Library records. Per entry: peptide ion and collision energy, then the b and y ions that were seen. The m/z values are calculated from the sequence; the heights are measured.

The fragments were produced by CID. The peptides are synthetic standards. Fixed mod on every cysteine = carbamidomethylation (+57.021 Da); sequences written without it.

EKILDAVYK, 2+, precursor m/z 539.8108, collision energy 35
MZ: 258.145, int: 7, ann: b2
MZ: 310.176, int: 13, ann: y2
MZ: 371.229, int: 21, ann: b3
MZ: 385.226, int: 1, ann: b7 2+
MZ: 409.245, int: 5, ann: y3
MZ: 411.242, int: 2, ann: y7 2+
MZ: 475.289, int: 20, ann: y8 2+
MZ: 480.282, int: 42, ann: y4
MZ: 484.313, int: 5, ann: b4
MZ: 595.309, int: 38, ann: y5
MZ: 599.340, int: 14, ann: b5
MZ: 670.377, int: 1, ann: b6
MZ: 708.393, int: 68, ann: y6
MZ: 769.445, int: 2, ann: b7
MZ: 821.477, int: 100, ann: y7
MZ: 932.509, int: 4, ann: b8
MZ: 949.572, int: 1, ann: y8

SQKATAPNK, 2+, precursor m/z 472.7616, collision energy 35
MZ: 147.113, int: 15, ann: y1
MZ: 208.119, int: 2, ann: b4 2+
MZ: 215.126, int: 22, ann: y4 2+
MZ: 216.098, int: 12, ann: b2
MZ: 261.156, int: 16, ann: y2
MZ: 294.161, int: 5, ann: b6 2+
MZ: 301.169, int: 2, ann: y6 2+
MZ: 344.193, int: 14, ann: b3
MZ: 358.208, int: 73, ann: y3
MZ: 365.216, int: 18, ann: y7 2+
MZ: 399.709, int: 17, ann: b8 2+
MZ: 415.230, int: 19, ann: b4
MZ: 429.246, int: 100, ann: y4
MZ: 516.278, int: 5, ann: b5
MZ: 530.293, int: 16, ann: y5
MZ: 587.315, int: 21, ann: b6
MZ: 601.330, int: 22, ann: y6
MZ: 684.367, int: 23, ann: b7
MZ: 729.425, int: 40, ann: y7
MZ: 798.410, int: 25, ann: b8
MZ: 857.484, int: 1, ann: y8

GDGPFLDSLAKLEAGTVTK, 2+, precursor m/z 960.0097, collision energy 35
MZ: 327.130, int: 1, ann: b4
MZ: 347.229, int: 2, ann: y3
MZ: 448.277, int: 1, ann: y4
MZ: 474.198, int: 2, ann: b5
MZ: 505.298, int: 3, ann: y5
MZ: 509.301, int: 1, ann: y10 2+
MZ: 551.282, int: 1, ann: b11 2+
MZ: 565.843, int: 1, ann: y11 2+
MZ: 576.335, int: 6, ann: y6
MZ: 587.282, int: 2, ann: b6
MZ: 609.359, int: 1, ann: y12 2+
MZ: 672.346, int: 2, ann: b13 2+
MZ: 702.309, int: 4, ann: b7
MZ: 705.378, int: 5, ann: y7
MZ: 723.414, int: 4, ann: y14 2+
MZ: 736.375, int: 1, ann: b15 2+
MZ: 789.341, int: 1, ann: b8
MZ: 796.948, int: 2, ann: y15 2+
MZ: 818.462, int: 10, ann: y8
MZ: 836.433, int: 1, ann: b17 2+
MZ: 845.475, int: 9, ann: y16 2+
MZ: 873.985, int: 100, ann: y17 2+
MZ: 886.957, int: 3, ann: b18 2+
MZ: 902.425, int: 3, ann: b9
MZ: 931.499, int: 7, ann: y18 2+
MZ: 946.557, int: 9, ann: y9
MZ: 973.463, int: 2, ann: b10
MZ: 1017.594, int: 11, ann: y10
MZ: 1101.557, int: 2, ann: b11
MZ: 1130.678, int: 3, ann: y11
MZ: 1214.642, int: 3, ann: b12
MZ: 1217.710, int: 14, ann: y12
MZ: 1332.737, int: 12, ann: y13
MZ: 1343.684, int: 6, ann: b13
MZ: 1414.721, int: 3, ann: b14
MZ: 1445.821, int: 4, ann: y14
MZ: 1471.743, int: 1, ann: b15
MZ: 1572.790, int: 1, ann: b16
MZ: 1592.889, int: 1, ann: y15
MZ: 1671.859, int: 3, ann: b17
MZ: 1689.942, int: 1, ann: y16
MZ: 1746.964, int: 1, ann: y17
MZ: 1772.906, int: 1, ann: b18

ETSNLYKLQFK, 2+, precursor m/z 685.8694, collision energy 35
MZ: 231.098, int: 4, ann: b2
MZ: 294.181, int: 28, ann: y2
MZ: 318.130, int: 1, ann: b3
MZ: 332.213, int: 1, ann: y5 2+
MZ: 422.240, int: 16, ann: y3
MZ: 432.173, int: 3, ann: b4
MZ: 470.287, int: 3, ann: y7 2+
MZ: 475.253, int: 1, ann: b8 2+
MZ: 527.308, int: 56, ann: y8 2+
MZ: 535.324, int: 52, ann: y4
MZ: 539.282, int: 2, ann: b9 2+
MZ: 545.257, int: 12, ann: b5
MZ: 570.824, int: 58, ann: y9 2+
MZ: 612.817, int: 5, ann: b10 2+
MZ: 621.348, int: 36, ann: y10 2+
MZ: 663.419, int: 52, ann: y5
MZ: 708.320, int: 6, ann: b6
MZ: 826.482, int: 100, ann: y6
MZ: 836.415, int: 3, ann: b7
MZ: 939.566, int: 23, ann: y7
MZ: 949.499, int: 15, ann: b8
MZ: 1053.609, int: 11, ann: y8
MZ: 1077.557, int: 20, ann: b9
MZ: 1140.641, int: 16, ann: y9
MZ: 1224.626, int: 11, ann: b10
MZ: 1241.689, int: 1, ann: y10

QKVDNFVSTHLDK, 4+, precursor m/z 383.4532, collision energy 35
MZ: 129.084, int: 5, ann: b2 2+
MZ: 147.113, int: 5, ann: y1
MZ: 171.432, int: 2, ann: y4 3+
MZ: 188.116, int: 1, ann: y3 2+
MZ: 205.115, int: 4, ann: y5 3+
MZ: 234.126, int: 2, ann: y6 3+
MZ: 236.132, int: 3, ann: b4 2+
MZ: 256.645, int: 5, ann: y4 2+
MZ: 257.161, int: 1, ann: b2
MZ: 262.140, int: 4, ann: y2
MZ: 267.148, int: 6, ann: y7 3+
MZ: 293.153, int: 1, ann: b5 2+
MZ: 307.169, int: 3, ann: y5 2+
MZ: 316.171, int: 13, ann: y8 3+
MZ: 350.685, int: 89, ann: y6 2+
MZ: 354.186, int: 4, ann: y9 3+
MZ: 356.229, int: 6, ann: b3
MZ: 375.224, int: 90, ann: y3
MZ: 386.196, int: 1, ann: b10 3+
MZ: 392.528, int: 1, ann: y10 3+
MZ: 400.219, int: 100, ann: y7 2+
MZ: 416.222, int: 3, ann: b7 2+
MZ: 425.551, int: 2, ann: y11 3+
MZ: 459.738, int: 3, ann: b8 2+
MZ: 462.233, int: 9, ann: b12 3+
MZ: 468.249, int: 5, ann: y12 3+
MZ: 471.256, int: 3, ann: b4
MZ: 473.753, int: 16, ann: y8 2+
MZ: 510.261, int: 1, ann: b9 2+
MZ: 512.283, int: 5, ann: y4
MZ: 530.775, int: 7, ann: y9 2+
MZ: 585.299, int: 2, ann: b5
MZ: 588.288, int: 1, ann: y10 2+
MZ: 613.330, int: 5, ann: y5
MZ: 635.333, int: 3, ann: b11 2+
MZ: 637.822, int: 3, ann: y11 2+
MZ: 700.362, int: 13, ann: y6
MZ: 732.367, int: 2, ann: b6
MZ: 799.431, int: 2, ann: y7
MZ: 946.499, int: 1, ann: y8

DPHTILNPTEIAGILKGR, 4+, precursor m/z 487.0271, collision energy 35
MZ: 175.119, int: 1, ann: y1
MZ: 196.139, int: 1, ann: y5 3+
MZ: 213.087, int: 1, ann: b2
MZ: 215.147, int: 1, ann: y6 3+
MZ: 226.100, int: 1, ann: b4 2+
MZ: 232.140, int: 1, ann: y2
MZ: 237.163, int: 1, ann: y4 2+
MZ: 276.520, int: 1, ann: y8 3+
MZ: 293.705, int: 1, ann: y5 2+
MZ: 319.534, int: 1, ann: y9 3+
MZ: 322.216, int: 1, ann: y6 2+
MZ: 339.184, int: 7, ann: b6 2+
MZ: 350.146, int: 1, ann: b3
MZ: 357.735, int: 3, ann: y7 2+
MZ: 360.235, int: 1, ann: y3
MZ: 385.568, int: 100, ann: y11 3+
MZ: 396.206, int: 37, ann: b7 2+
MZ: 414.277, int: 9, ann: y8 2+
MZ: 423.582, int: 24, ann: y12 3+
MZ: 444.732, int: 4, ann: b8 2+
MZ: 451.194, int: 1, ann: b4
MZ: 461.277, int: 5, ann: y13 3+
MZ: 478.798, int: 87, ann: y9 2+
MZ: 495.256, int: 9, ann: b9 2+
MZ: 529.322, int: 10, ann: y10 2+
MZ: 532.654, int: 1, ann: y15 3+
MZ: 559.777, int: 2, ann: b10 2+
MZ: 564.278, int: 5, ann: b5
MZ: 571.989, int: 1, ann: b16 3+
MZ: 577.848, int: 60, ann: y11 2+
MZ: 578.340, int: 56, ann: y16 3+
MZ: 586.404, int: 1, ann: y5
MZ: 616.320, int: 2, ann: b11 2+
MZ: 634.870, int: 12, ann: y12 2+
MZ: 643.425, int: 1, ann: y6
MZ: 651.838, int: 1, ann: b12 2+
MZ: 677.362, int: 10, ann: b6
MZ: 680.349, int: 1, ann: b13 2+
MZ: 691.412, int: 1, ann: y13 2+
MZ: 714.462, int: 1, ann: y7
MZ: 791.405, int: 17, ann: b7
MZ: 793.433, int: 3, ann: b15 2+
MZ: 798.478, int: 1, ann: y15 2+
MZ: 827.546, int: 1, ann: y8
MZ: 857.480, int: 1, ann: b16 2+
MZ: 888.457, int: 1, ann: b8
MZ: 989.505, int: 1, ann: b9

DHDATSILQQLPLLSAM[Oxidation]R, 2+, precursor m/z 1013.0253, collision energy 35
MZ: 322.154, int: 1, ann: y2
MZ: 368.120, int: 1, ann: b3
MZ: 393.191, int: 1, ann: y3
MZ: 439.157, int: 1, ann: b4
MZ: 480.223, int: 14, ann: y4
MZ: 491.235, int: 2, ann: b9 2+
MZ: 540.205, int: 6, ann: b5
MZ: 593.308, int: 4, ann: y5
MZ: 627.237, int: 2, ann: b6
MZ: 643.368, int: 1, ann: y11 2+
MZ: 660.333, int: 1, ann: b12 2+
MZ: 706.392, int: 4, ann: y6
MZ: 716.875, int: 8, ann: b13 2+
MZ: 740.321, int: 13, ann: b7
MZ: 743.427, int: 4, ann: y13 2+
MZ: 793.950, int: 9, ann: y14 2+
MZ: 803.444, int: 65, ann: y7
MZ: 829.469, int: 3, ann: y15 2+
MZ: 852.452, int: 13, ann: b16 2+
MZ: 853.405, int: 14, ann: b8
MZ: 886.982, int: 2, ann: y16 2+
MZ: 916.528, int: 20, ann: y8
MZ: 925.969, int: 2, ann: b17 2+
MZ: 955.512, int: 24, ann: y17 2+
MZ: 981.464, int: 100, ann: b9
MZ: 1044.587, int: 25, ann: y9
MZ: 1109.522, int: 31, ann: b10
MZ: 1172.646, int: 16, ann: y10
MZ: 1222.606, int: 63, ann: b11
MZ: 1285.730, int: 33, ann: y11
MZ: 1398.814, int: 6, ann: y12
MZ: 1432.743, int: 6, ann: b13
MZ: 1485.846, int: 8, ann: y13
MZ: 1545.827, int: 15, ann: b14
MZ: 1586.893, int: 7, ann: y14
MZ: 1850.932, int: 1, ann: b17

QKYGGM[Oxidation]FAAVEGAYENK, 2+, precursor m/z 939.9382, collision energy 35
MZ: 261.156, int: 1, ann: y2
MZ: 390.198, int: 2, ann: y3
MZ: 420.224, int: 2, ann: b3
MZ: 450.208, int: 1, ann: b8 2+
MZ: 455.219, int: 1, ann: y8 2+
MZ: 477.246, int: 1, ann: b4
MZ: 485.726, int: 1, ann: b9 2+
MZ: 526.256, int: 1, ann: y10 2+
MZ: 534.267, int: 1, ann: b5
MZ: 535.260, int: 1, ann: b10 2+
MZ: 553.262, int: 8, ann: y4
MZ: 599.782, int: 1, ann: b11 2+
MZ: 599.791, int: 1, ann: y11 2+
MZ: 624.299, int: 2, ann: y5
MZ: 628.292, int: 1, ann: b12 2+
MZ: 673.308, int: 1, ann: y12 2+
MZ: 681.302, int: 21, ann: b6
MZ: 681.320, int: 21, ann: y6
MZ: 730.330, int: 1, ann: y14 2+
MZ: 745.343, int: 1, ann: b14 2+
MZ: 809.864, int: 1, ann: b15 2+
MZ: 810.363, int: 20, ann: y7
MZ: 811.861, int: 13, ann: y15 2+
MZ: 828.371, int: 1, ann: b7
MZ: 866.885, int: 4, ann: b16 2+
MZ: 875.909, int: 7, ann: y16 2+
MZ: 899.408, int: 100, ann: b8
MZ: 909.431, int: 15, ann: y8
MZ: 970.445, int: 2, ann: b9
MZ: 980.468, int: 13, ann: y9
MZ: 1051.505, int: 10, ann: y10
MZ: 1069.514, int: 4, ann: b10
MZ: 1198.556, int: 13, ann: b11
MZ: 1198.574, int: 13, ann: y11
MZ: 1255.578, int: 1, ann: b12
MZ: 1326.615, int: 2, ann: b13
MZ: 1345.609, int: 2, ann: y12
MZ: 1402.631, int: 3, ann: y13
MZ: 1459.652, int: 8, ann: y14
MZ: 1489.678, int: 2, ann: b14
MZ: 1618.721, int: 3, ann: b15
MZ: 1622.716, int: 11, ann: y15
MZ: 1750.811, int: 1, ann: y16

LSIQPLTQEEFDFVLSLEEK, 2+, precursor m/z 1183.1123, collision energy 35
MZ: 405.198, int: 20, ann: y3
MZ: 442.266, int: 23, ann: b4
MZ: 518.282, int: 14, ann: y4
MZ: 605.314, int: 43, ann: y5
MZ: 652.403, int: 7, ann: b6
MZ: 718.398, int: 38, ann: y6
MZ: 753.451, int: 4, ann: b7
MZ: 817.467, int: 29, ann: y7
MZ: 881.509, int: 5, ann: b8
MZ: 913.957, int: 3, ann: y15 2+
MZ: 962.483, int: 100, ann: y16 2+
MZ: 964.535, int: 12, ann: y8
MZ: 1010.552, int: 9, ann: b9
MZ: 1079.562, int: 22, ann: y9
MZ: 1126.570, int: 9, ann: y19 2+
MZ: 1139.594, int: 13, ann: b10
MZ: 1226.630, int: 27, ann: y10
MZ: 1286.663, int: 2, ann: b11
MZ: 1355.673, int: 42, ann: y11
MZ: 1401.690, int: 9, ann: b12
MZ: 1484.716, int: 24, ann: y12
MZ: 1548.758, int: 6, ann: b13
MZ: 1612.774, int: 24, ann: y13
MZ: 1647.826, int: 14, ann: b14
MZ: 1713.822, int: 18, ann: y14
MZ: 1760.911, int: 9, ann: b15
MZ: 1826.906, int: 3, ann: y15
MZ: 1847.943, int: 3, ann: b16
MZ: 1923.959, int: 87, ann: y16

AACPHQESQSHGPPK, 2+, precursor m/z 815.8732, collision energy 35
MZ: 244.166, int: 2, ann: y2
MZ: 303.112, int: 6, ann: b3
MZ: 341.218, int: 14, ann: y3
MZ: 398.240, int: 16, ann: y4
MZ: 505.211, int: 1, ann: b9 2+
MZ: 535.299, int: 9, ann: y5
MZ: 537.224, int: 7, ann: b5
MZ: 616.294, int: 39, ann: y11 2+
MZ: 617.257, int: 7, ann: b11 2+
MZ: 622.331, int: 13, ann: y6
MZ: 664.821, int: 100, ann: y12 2+
MZ: 665.282, int: 100, ann: b6
MZ: 694.294, int: 5, ann: b13 2+
MZ: 742.820, int: 2, ann: b14 2+
MZ: 744.836, int: 23, ann: y13 2+
MZ: 750.389, int: 2, ann: y7
MZ: 780.355, int: 11, ann: y14 2+
MZ: 794.325, int: 16, ann: b7
MZ: 837.421, int: 21, ann: y8
MZ: 881.357, int: 3, ann: b8
MZ: 966.464, int: 22, ann: y9
MZ: 1009.416, int: 16, ann: b9
MZ: 1094.522, int: 24, ann: y10
MZ: 1096.448, int: 8, ann: b10
MZ: 1231.581, int: 9, ann: y11
MZ: 1233.507, int: 17, ann: b11
MZ: 1290.528, int: 20, ann: b12
MZ: 1328.634, int: 17, ann: y12
MZ: 1387.581, int: 2, ann: b13

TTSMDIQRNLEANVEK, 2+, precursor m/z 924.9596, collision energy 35
MZ: 276.155, int: 5, ann: y2
MZ: 290.135, int: 1, ann: b3
MZ: 375.224, int: 10, ann: y3
MZ: 421.175, int: 1, ann: b4
MZ: 458.740, int: 2, ann: y8 2+
MZ: 467.227, int: 1, ann: b8 2+
MZ: 489.267, int: 14, ann: y4
MZ: 524.248, int: 2, ann: b9 2+
MZ: 536.202, int: 8, ann: b5
MZ: 560.304, int: 49, ann: y5
MZ: 580.790, int: 3, ann: b10 2+
MZ: 600.820, int: 3, ann: y10 2+
MZ: 645.311, int: 13, ann: b11 2+
MZ: 649.286, int: 10, ann: b6
MZ: 657.362, int: 66, ann: y11 2+
MZ: 680.830, int: 9, ann: b12 2+
MZ: 689.346, int: 23, ann: y6
MZ: 714.876, int: 12, ann: y12 2+
MZ: 737.851, int: 7, ann: b13 2+
MZ: 777.345, int: 6, ann: b7
MZ: 780.396, int: 7, ann: y13 2+
MZ: 787.386, int: 34, ann: b14 2+
MZ: 802.430, int: 12, ann: y7
MZ: 823.912, int: 25, ann: y14 2+
MZ: 851.907, int: 8, ann: b15 2+
MZ: 874.436, int: 4, ann: y15 2+
MZ: 916.473, int: 54, ann: y8
MZ: 933.446, int: 10, ann: b8
MZ: 1047.489, int: 16, ann: b9
MZ: 1072.575, int: 13, ann: y9
MZ: 1160.573, int: 45, ann: b10
MZ: 1200.633, int: 11, ann: y10
MZ: 1289.615, int: 100, ann: b11
MZ: 1313.717, int: 17, ann: y11
MZ: 1360.653, int: 44, ann: b12
MZ: 1428.744, int: 6, ann: y12
MZ: 1474.695, int: 28, ann: b13
MZ: 1559.785, int: 1, ann: y13
MZ: 1573.764, int: 53, ann: b14
MZ: 1646.817, int: 2, ann: y14
MZ: 1702.807, int: 33, ann: b15

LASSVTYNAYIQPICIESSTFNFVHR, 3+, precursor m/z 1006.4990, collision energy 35
MZ: 312.178, int: 1, ann: y2
MZ: 359.193, int: 1, ann: b4
MZ: 410.217, int: 2, ann: y6 2+
MZ: 411.246, int: 2, ann: y3
MZ: 458.261, int: 5, ann: b5
MZ: 460.741, int: 2, ann: y7 2+
MZ: 504.257, int: 2, ann: y8 2+
MZ: 558.315, int: 2, ann: y4
MZ: 559.309, int: 4, ann: b6
MZ: 612.294, int: 3, ann: y10 2+
MZ: 668.836, int: 3, ann: y11 2+
MZ: 672.358, int: 5, ann: y5
MZ: 722.372, int: 5, ann: b7
MZ: 748.851, int: 7, ann: y12 2+
MZ: 819.426, int: 11, ann: y6
MZ: 836.415, int: 10, ann: b8
MZ: 853.920, int: 61, ann: y14 2+
MZ: 907.452, int: 10, ann: b9
MZ: 917.949, int: 69, ann: y15 2+
MZ: 1056.023, int: 92, ann: y17 2+
MZ: 1070.515, int: 6, ann: b10
MZ: 1091.541, int: 46, ann: y18 2+
MZ: 1094.538, int: 4, ann: y9
MZ: 1148.563, int: 100, ann: y19 2+
MZ: 1183.599, int: 9, ann: b11
MZ: 1223.580, int: 9, ann: y10
MZ: 1230.094, int: 26, ann: y20 2+
MZ: 1311.658, int: 7, ann: b12
MZ: 1330.152, int: 10, ann: y22 2+
MZ: 1336.664, int: 3, ann: y11
MZ: 1373.668, int: 4, ann: y23 2+
MZ: 1408.711, int: 4, ann: b13
MZ: 1417.184, int: 8, ann: y24 2+
MZ: 1422.189, int: 3, ann: b25 2+
MZ: 1452.703, int: 3, ann: y25 2+
MZ: 1496.695, int: 2, ann: y12
MZ: 1521.795, int: 2, ann: b14
MZ: 1609.779, int: 2, ann: y13
MZ: 1681.825, int: 1, ann: b15
MZ: 1706.832, int: 7, ann: y14
MZ: 1834.891, int: 1, ann: y15
MZ: 1923.952, int: 1, ann: b17
MZ: 1947.974, int: 1, ann: y16

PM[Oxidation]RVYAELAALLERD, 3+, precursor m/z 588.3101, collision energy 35
MZ: 201.102, int: 1, ann: b3 2+
MZ: 245.095, int: 2, ann: b2
MZ: 290.146, int: 3, ann: y2
MZ: 323.182, int: 1, ann: y5 2+
MZ: 332.168, int: 2, ann: b5 2+
MZ: 367.686, int: 1, ann: b6 2+
MZ: 394.219, int: 2, ann: y7 2+
MZ: 401.197, int: 4, ann: b3
MZ: 419.188, int: 12, ann: y3
MZ: 432.208, int: 5, ann: b7 2+
MZ: 450.761, int: 2, ann: y8 2+
MZ: 488.750, int: 20, ann: b8 2+
MZ: 500.265, int: 6, ann: b4
MZ: 515.282, int: 5, ann: y9 2+
MZ: 524.268, int: 29, ann: b9 2+
MZ: 532.273, int: 46, ann: y4
MZ: 550.801, int: 12, ann: y10 2+
MZ: 559.787, int: 100, ann: b10 2+
MZ: 616.329, int: 25, ann: b11 2+
MZ: 632.333, int: 1, ann: y11 2+
MZ: 645.357, int: 13, ann: y5
MZ: 663.328, int: 2, ann: b5
MZ: 672.871, int: 10, ann: b12 2+
MZ: 716.394, int: 16, ann: y6
MZ: 734.365, int: 3, ann: b6
MZ: 737.392, int: 5, ann: b13 2+
MZ: 787.431, int: 10, ann: y7
MZ: 815.443, int: 19, ann: b14 2+
MZ: 833.435, int: 1, ann: y14 2+
MZ: 863.408, int: 4, ann: b7
MZ: 900.515, int: 1, ann: y8
MZ: 976.492, int: 2, ann: b8
MZ: 1029.557, int: 1, ann: y9
MZ: 1047.529, int: 2, ann: b9
MZ: 1100.595, int: 1, ann: y10
MZ: 1118.566, int: 1, ann: b10
MZ: 1231.650, int: 1, ann: b11

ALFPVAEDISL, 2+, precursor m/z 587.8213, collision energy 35
MZ: 185.128, int: 6, ann: b2
MZ: 219.134, int: 44, ann: y2
MZ: 332.197, int: 39, ann: b3
MZ: 332.218, int: 39, ann: y3
MZ: 429.250, int: 13, ann: b4
MZ: 447.245, int: 63, ann: y4
MZ: 528.318, int: 56, ann: b5
MZ: 576.288, int: 46, ann: y5
MZ: 599.355, int: 40, ann: b6
MZ: 647.325, int: 58, ann: y6
MZ: 728.398, int: 76, ann: b7
MZ: 746.393, int: 2, ann: y7
MZ: 843.425, int: 100, ann: b8
MZ: 843.446, int: 100, ann: y8
MZ: 956.509, int: 60, ann: b9
MZ: 990.514, int: 2, ann: y9
MZ: 1043.541, int: 36, ann: b10